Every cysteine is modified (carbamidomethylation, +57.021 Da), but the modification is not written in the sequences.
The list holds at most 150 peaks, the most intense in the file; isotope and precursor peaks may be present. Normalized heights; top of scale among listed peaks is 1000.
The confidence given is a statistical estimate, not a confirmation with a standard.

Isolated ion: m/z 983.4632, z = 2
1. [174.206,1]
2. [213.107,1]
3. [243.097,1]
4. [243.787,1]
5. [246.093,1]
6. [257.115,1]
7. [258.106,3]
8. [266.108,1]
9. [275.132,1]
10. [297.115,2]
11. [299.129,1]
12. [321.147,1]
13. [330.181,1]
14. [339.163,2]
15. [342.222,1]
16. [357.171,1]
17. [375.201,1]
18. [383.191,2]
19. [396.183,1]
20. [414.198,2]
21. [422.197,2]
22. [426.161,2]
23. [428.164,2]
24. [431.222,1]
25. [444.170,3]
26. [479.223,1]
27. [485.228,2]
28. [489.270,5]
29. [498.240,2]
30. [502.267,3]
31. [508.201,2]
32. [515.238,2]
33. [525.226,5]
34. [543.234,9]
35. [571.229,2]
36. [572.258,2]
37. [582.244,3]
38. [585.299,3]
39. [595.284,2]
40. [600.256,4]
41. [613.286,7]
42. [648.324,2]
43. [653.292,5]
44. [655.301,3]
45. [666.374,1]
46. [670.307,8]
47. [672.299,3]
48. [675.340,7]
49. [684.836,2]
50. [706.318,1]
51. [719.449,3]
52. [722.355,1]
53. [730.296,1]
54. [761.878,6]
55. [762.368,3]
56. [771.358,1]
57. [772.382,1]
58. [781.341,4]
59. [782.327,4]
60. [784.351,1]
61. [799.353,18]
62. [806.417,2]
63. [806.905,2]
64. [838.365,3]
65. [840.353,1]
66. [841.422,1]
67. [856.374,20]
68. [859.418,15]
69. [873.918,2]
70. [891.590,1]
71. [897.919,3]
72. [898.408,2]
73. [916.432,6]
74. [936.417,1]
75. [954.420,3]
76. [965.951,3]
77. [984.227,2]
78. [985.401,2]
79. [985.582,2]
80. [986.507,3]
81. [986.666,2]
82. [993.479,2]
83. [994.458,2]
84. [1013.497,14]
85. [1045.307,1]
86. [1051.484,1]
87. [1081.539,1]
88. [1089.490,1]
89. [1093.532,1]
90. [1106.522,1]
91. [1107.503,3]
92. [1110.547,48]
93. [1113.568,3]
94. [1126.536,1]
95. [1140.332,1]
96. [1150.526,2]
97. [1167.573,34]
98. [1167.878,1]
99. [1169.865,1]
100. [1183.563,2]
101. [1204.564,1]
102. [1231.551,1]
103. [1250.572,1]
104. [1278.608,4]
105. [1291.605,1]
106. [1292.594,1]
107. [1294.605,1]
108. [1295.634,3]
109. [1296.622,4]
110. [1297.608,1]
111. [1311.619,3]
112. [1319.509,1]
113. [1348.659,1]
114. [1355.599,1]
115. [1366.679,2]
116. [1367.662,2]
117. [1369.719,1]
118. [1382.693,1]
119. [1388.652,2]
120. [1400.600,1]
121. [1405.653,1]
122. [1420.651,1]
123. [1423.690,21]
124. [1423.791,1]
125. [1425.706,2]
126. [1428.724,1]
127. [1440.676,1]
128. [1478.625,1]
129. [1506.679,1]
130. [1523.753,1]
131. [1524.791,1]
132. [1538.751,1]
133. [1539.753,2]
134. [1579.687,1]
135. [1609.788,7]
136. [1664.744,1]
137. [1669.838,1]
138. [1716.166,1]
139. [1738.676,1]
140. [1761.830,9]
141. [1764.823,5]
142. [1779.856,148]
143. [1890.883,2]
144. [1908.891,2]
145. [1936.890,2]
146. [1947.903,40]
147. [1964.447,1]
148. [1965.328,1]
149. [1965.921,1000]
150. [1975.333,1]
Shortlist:
#1 GEP(+15.99)GSVGAQGPPGPSGEEGKR (doubtful, 35%)
#2 another sequence or form (leaning, 65%)
Neutral mass: 1964.912 Da
Fragment ions: 258.106: int. P(+15.99)GS, 339.163: int. PGPS, 342.222: y3-H2O, 396.183: int. PGPSG, 414.198: int. P(+15.99)GSVG, 426.161: b5-H2O, 444.170: b5, 489.270: y4, 498.240: y10-H2O²⁺, 525.226: b6-H2O, 543.234: b6, 582.244: b7-H2O, 600.256: b7, 648.324: y13²⁺, 653.292: b8-H2O, 675.340: y6, 761.878: y16²⁺, 762.368: y7, 771.358: a9, 781.341: b9-H2O, 782.327: b9-NH3, 799.353: b9, 838.365: b10-H2O, 841.422: y8-H2O, 856.374: b10, 859.418: y8, 1013.497: y10, 1089.490: b13-H2O, 1093.532: y11-NH3, 1107.503: b13, 1110.547: y11, 1167.573: y12, 1204.564: b14, 1278.608: y13-NH3, 1295.634: y13, 1348.659: y14-H2O, 1366.679: y14, 1423.690: y15, 1609.788: y17, 1761.830: y19-H2O, 1779.856: y19, 1890.883: y20-H2O, 1908.891: y20, 1965.921: precursor

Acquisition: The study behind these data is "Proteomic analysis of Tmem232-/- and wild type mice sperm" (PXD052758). This one is from Mus musculus. Sample conditions: material: sperm from caudal epididymis; time: 8 weeks old; multiplexed genotypes: Tmem232 knockout and wild type. The digesting enzyme was trypsin. Instrument: timsTOF Pro. Where isotope peaks gave a fragment's charge, it was converted to its singly charged m/z.